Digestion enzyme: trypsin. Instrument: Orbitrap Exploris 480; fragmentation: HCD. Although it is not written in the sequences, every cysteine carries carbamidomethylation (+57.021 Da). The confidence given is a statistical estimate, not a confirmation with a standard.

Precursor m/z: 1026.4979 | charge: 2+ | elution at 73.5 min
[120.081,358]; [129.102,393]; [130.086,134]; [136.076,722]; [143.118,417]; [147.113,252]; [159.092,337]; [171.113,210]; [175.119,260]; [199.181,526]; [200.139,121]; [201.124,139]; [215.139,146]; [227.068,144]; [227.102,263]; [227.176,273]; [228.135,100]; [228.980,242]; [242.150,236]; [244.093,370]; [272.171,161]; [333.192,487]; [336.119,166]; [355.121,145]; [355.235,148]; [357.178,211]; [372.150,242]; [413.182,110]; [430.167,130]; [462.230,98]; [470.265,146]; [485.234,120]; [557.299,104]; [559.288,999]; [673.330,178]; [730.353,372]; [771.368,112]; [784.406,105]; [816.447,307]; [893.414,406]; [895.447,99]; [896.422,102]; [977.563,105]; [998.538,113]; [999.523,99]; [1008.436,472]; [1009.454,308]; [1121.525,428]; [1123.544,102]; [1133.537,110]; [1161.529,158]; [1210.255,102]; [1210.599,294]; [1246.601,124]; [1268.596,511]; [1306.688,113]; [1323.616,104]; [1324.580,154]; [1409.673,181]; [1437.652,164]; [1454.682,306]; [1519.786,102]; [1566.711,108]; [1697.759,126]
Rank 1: ILQDQWFLDYGNPEWK - high
Modifications: none
Mass error: +1.2 ppm
Explained intensity: 65%
Bonds covered: 14 of 15
Measured neutral mass: 2050.981 Da
Assigned peaks:
[120.081,358] <Imm-F>; [129.102,393] <y1-H2O>; [130.086,134] <y1-NH3>; [136.076,722] <Imm-Y>; [143.118,417] <?>; [147.113,252] <y1>; [159.092,337] <Imm-W>; [171.113,210] <?>; [175.119,260] <?>; [199.181,526] <a2>; [200.139,121] <?>; [201.124,139] <?>; [215.139,146] <?>; [227.068,144] <?>; [227.102,263] <internal PE>; [227.176,273] <b2>; [228.135,100] <?>; [228.980,242] <?>; [242.150,236] <internal LQ>; [244.093,370] <internal QD>; [272.171,161] <?>; [333.192,487] <y2>; [336.119,166] <internal DYG>; [355.121,145] <?>; [355.235,148] <b3>; [357.178,211] <internal LQD>; [372.150,242] <internal QDQ>; [413.182,110] <internal PEW>; [430.167,130] <?>; [462.230,98] <y3>; [470.265,146] <b4>; [485.234,120] <internal LQDQ>; [557.299,104] <?>; [559.288,999] <y4>; [673.330,178] <y5>; [730.353,372] <y6>; [771.368,112] <?>; [784.406,105] <b6>; [816.447,307] <?>; [893.414,406] <y7>; [895.447,99] <?>; [896.422,102] <?>; [977.563,105] <?>; [998.538,113] <?>; [999.523,99] <?>; [1008.436,472] <y8>; [1009.454,308] <?>; [1121.525,428] <y9>; [1123.544,102] <?>; [1133.537,110] <?>; [1161.529,158] <?>; [1210.255,102] <?>; [1210.599,294] <?>; [1246.601,124] <?>; [1268.596,511] <y10>; [1306.688,113] <?>; [1323.616,104] <?>; [1324.580,154] <?>; [1409.673,181] <?>; [1437.652,164] <y11-NH3>; [1454.682,306] <y11>; [1519.786,102] <?>; [1566.711,108] <?>; [1697.759,126] <y13>